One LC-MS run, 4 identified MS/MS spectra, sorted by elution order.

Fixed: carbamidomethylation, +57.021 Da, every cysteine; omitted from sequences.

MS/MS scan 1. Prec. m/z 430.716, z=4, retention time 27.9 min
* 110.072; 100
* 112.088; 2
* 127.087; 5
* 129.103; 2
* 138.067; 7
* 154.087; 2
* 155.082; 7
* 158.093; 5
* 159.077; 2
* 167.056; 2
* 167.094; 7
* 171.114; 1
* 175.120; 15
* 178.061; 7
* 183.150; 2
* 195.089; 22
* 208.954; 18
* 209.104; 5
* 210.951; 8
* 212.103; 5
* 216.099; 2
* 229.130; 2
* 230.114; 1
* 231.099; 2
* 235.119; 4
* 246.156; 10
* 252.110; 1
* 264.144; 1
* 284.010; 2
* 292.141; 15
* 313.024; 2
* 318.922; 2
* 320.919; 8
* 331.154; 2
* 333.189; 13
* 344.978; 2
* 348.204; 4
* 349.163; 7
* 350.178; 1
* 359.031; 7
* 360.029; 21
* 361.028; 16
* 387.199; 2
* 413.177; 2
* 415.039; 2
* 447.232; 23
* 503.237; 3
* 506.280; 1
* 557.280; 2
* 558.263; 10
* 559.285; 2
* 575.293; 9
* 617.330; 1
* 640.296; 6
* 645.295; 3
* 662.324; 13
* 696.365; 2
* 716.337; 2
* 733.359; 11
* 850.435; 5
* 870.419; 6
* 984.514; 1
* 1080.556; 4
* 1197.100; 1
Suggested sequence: PGHPNHPLHASQNSAR
ID confidence: secure, 99%
Fragment ions: immonium H (110.07); immonium R-NH3 (112.09); a2 (127.09); b2 (155.08); y1-NH3 (158.09); int(AS) (159.08); int(GH-CO) (167.09); y1 (175.12); int(GH) (195.09); int(HA) (209.10); int(PN) (212.10); int(SQ) (216.10); y2-NH3 (229.13); int(HP) (235.12); y2 (246.16); int(NH) (252.11); a3 (264.14); b3 (292.14); y3 (333.19); int(HPL) (348.20); int(HPN) (349.16); y4 (447.23); b5 (503.24); y5-H2O (557.28); y5-NH3 (558.26); y5 (575.29); b6 (640.30); y6-NH3 (645.30); y6 (662.32); y7-NH3 (716.34); y7 (733.36); b8 (850.44); y8 (870.42); y10 (1080.56)

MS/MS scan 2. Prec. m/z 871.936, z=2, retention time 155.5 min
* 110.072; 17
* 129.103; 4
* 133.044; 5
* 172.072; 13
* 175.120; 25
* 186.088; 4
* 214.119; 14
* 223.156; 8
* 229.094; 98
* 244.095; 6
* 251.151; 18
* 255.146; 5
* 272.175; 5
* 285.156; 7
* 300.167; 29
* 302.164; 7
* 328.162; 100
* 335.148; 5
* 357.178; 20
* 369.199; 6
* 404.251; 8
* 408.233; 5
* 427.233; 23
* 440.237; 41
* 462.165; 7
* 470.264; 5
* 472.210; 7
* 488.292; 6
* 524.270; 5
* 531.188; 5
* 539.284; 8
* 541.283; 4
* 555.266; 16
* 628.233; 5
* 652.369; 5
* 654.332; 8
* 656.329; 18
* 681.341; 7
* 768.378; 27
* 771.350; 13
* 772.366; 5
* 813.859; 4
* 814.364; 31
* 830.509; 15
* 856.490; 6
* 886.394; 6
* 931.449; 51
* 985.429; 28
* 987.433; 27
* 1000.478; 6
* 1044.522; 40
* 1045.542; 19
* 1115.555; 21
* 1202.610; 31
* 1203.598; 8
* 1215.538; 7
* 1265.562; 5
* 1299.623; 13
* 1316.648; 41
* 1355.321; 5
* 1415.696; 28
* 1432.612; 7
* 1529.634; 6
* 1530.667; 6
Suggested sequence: (+43.01)-AGGVVNSALYNVDAGHR
ID confidence: secure, 99%
Fragment ions: immonium H (110.07); b2 (172.07); y1 (175.12); int(VN) (214.12); b3 (229.09); int(DAG) (244.10); a4 (300.17); b4 (328.16); y3 (369.20); b5 (427.23); y4 (440.24); y5 (555.27); y6 (654.33); b8-H2O (681.34); y7 (768.38); y8 (931.45); y9 (1044.52); y10 (1115.56); y11 (1202.61); y12-NH3 (1299.62); y12 (1316.65); y13 (1415.70)
Likely also present: HLCICSVDPPGCTDIDDALHCR/3 at m/z 871.04, with b2 (251.15); y2 (335.15); y3 (472.21); b4 (524.27); y5 (656.33); b8 (985.43); y10 (1215.54)

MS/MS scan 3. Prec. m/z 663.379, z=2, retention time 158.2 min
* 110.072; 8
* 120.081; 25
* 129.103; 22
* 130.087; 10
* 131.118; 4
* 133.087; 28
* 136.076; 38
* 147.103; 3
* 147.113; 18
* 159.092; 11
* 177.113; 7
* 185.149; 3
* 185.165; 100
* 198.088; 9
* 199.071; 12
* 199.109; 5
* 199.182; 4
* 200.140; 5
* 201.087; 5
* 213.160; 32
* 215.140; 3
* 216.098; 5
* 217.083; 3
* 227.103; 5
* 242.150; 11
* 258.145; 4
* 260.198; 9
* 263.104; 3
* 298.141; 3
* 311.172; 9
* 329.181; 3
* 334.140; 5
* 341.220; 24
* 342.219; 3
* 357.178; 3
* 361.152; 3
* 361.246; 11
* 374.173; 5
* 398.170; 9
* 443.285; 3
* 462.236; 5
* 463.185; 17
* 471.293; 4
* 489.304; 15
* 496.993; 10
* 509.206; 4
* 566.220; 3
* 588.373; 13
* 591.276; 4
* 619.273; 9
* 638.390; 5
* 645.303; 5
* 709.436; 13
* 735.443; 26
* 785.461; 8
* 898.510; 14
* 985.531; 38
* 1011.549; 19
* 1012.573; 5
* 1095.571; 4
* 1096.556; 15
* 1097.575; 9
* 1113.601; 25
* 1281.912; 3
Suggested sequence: VIQSYFVQTLK
ID confidence: secure, 99%
Fragment ions: immonium F (120.08); y1-H2O (129.10); y1-NH3 (130.09); immonium Y (136.08); y1 (147.11); a2 (185.17); int(QS-H2O) (198.09); b2 (213.16); int(TL) (215.14); int(QS) (216.10); int(IQ) (242.15); y2 (260.20); int(IQS-H2O) (311.17); int(IQS) (329.18); b3 (341.22); y3 (361.25); int(SYF) (398.17); y4-H2O (471.29); y4 (489.30); y5 (588.37); y6 (735.44); y7 (898.51); y8 (985.53); y9 (1113.60)

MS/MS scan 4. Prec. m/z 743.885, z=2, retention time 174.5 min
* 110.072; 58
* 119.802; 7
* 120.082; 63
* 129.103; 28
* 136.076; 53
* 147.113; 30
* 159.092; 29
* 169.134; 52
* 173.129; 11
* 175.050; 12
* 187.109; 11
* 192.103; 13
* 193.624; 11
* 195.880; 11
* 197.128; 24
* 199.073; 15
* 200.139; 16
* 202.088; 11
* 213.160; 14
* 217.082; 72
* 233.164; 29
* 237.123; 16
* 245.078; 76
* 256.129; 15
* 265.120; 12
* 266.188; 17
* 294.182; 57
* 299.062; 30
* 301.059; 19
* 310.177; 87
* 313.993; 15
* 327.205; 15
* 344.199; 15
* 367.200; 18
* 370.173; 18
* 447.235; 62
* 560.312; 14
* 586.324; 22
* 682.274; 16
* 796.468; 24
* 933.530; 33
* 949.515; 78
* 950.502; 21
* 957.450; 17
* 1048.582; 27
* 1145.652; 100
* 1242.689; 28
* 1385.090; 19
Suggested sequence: DEPPVFLEIHYK
ID confidence: secure, 99%
Fragment ions: immonium H (110.07); immonium F (120.08); y1-H2O (129.10); immonium Y (136.08); y1 (147.11); int(PV-CO) (169.13); int(PV) (197.13); a2 (217.08); b2 (245.08); int(PPV) (294.18); y2 (310.18); int(PVF) (344.20); y3 (447.24); y4 (560.31); int(PVFLE) (586.32); y7 (949.52); y8 (1048.58); y10 (1242.69)

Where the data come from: Sample species: Homo sapiens. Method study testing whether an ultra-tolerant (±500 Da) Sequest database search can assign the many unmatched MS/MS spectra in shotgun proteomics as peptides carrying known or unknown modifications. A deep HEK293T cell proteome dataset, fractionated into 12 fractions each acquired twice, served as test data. Fragmentation method: HCD.